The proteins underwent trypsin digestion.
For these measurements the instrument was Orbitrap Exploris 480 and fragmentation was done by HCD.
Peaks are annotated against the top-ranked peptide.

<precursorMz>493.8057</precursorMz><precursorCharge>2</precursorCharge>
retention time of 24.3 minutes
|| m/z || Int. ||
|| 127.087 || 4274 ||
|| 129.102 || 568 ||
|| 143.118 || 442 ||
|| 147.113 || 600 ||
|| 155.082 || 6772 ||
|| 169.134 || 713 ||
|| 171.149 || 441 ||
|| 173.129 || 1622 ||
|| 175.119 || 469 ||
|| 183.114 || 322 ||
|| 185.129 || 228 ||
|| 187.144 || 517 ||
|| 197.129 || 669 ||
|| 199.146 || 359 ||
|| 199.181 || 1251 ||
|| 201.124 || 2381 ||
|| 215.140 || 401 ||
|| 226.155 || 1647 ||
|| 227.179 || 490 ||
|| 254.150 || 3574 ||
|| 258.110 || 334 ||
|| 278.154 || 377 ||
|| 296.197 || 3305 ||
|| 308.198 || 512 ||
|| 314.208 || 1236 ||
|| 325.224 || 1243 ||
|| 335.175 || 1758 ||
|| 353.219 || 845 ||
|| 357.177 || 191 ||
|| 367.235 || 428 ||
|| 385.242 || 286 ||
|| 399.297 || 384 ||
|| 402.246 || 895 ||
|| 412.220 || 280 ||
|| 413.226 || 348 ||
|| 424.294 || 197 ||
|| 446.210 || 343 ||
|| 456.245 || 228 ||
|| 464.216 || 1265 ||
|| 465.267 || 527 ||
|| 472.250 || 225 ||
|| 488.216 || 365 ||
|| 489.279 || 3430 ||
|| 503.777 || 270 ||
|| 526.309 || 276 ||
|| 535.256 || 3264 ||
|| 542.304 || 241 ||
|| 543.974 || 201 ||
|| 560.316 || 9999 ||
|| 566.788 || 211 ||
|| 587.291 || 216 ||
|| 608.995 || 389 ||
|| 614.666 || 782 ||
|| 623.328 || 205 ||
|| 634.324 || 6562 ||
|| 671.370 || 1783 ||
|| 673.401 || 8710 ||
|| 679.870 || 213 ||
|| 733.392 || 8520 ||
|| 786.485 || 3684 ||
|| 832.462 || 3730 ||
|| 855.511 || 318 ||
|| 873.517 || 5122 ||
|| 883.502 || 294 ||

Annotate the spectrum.
560.316 y6 | 673.401 y7 | 873.517 y9 | 786.485 y8 | 489.279 y5 | 296.197 b3-18 | 201.124 b2 | 173.129 a2 | 314.208 b3 | 402.246 y4 | 175.119 y1 | 183.114 b2-18 | 855.511 y9-18 | 542.304 y6-18 | 185.129 internal IA | 472.250 y5-17

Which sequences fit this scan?
ISIIASGGIR, very strong

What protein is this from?
Archaeal glutamate synthase [NADPH] (gltB, Q6M137, Methanococcus maripaludis), residues 385 to 394.

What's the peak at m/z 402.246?
That peak, m/z 402.246, is y4: the last 4 residues (GGIR), charge 1+.

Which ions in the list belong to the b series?
b2 and b3.

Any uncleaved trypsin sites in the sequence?
Count: 0.